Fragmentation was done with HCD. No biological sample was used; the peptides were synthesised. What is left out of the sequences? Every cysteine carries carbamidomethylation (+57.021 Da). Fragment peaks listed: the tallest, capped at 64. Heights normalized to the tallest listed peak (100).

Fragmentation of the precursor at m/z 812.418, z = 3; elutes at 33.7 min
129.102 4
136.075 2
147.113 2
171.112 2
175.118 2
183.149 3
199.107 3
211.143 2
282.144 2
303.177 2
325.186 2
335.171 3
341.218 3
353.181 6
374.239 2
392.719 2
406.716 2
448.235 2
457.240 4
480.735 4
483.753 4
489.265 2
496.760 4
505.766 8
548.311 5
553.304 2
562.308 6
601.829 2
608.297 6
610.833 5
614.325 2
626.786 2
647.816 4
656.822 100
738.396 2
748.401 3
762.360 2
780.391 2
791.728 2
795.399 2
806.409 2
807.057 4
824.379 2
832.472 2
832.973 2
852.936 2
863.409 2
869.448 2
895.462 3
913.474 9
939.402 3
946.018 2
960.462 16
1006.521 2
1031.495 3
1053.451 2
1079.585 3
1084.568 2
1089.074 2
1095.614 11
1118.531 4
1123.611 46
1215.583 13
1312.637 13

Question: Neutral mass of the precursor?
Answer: 2434.232 Da; that is (m/z − 1.00728) times 3.

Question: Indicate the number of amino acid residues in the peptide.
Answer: Length: 23 residues.

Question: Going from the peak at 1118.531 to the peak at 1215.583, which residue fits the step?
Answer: It works out to 97.052, which fits proline (P) (residue mass 97.053).

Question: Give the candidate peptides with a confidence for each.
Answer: TPSERQLTPLPPSAPTSADDNIK [high]

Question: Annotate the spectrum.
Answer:
147.113 y1
374.239 y3
489.265 y4
762.360 y7
863.409 y8
960.462 y9
480.735 y9++
1031.495 y10
1118.531 y11
1215.583 y12
608.297 y12++
1312.637 y13
656.822 y13++
199.107 b2
406.716 b7++
913.474 b8
457.240 b8++
505.766 b9++
1123.611 b10
562.308 b10++
610.833 b11++
738.396 b14++
129.102 y1-H2O
647.816 y13-H2O++
795.399 b7-NH3
895.462 b8-H2O
448.235 b8-H2O++
496.760 b9-H2O++
553.304 b10-H2O++
601.829 b11-H2O++
171.112 a2
1095.614 a10
806.409 precursor-H2O+++
183.149 PL-CO internal
211.143 PL internal
282.144 PPS internal
353.181 PPSA internal

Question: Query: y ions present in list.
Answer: y1, y3, y4, y7, y8, y9, y10, y11, y12 and y13.

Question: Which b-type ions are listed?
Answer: b2, b7, b8, b9, b10, b11 and b14.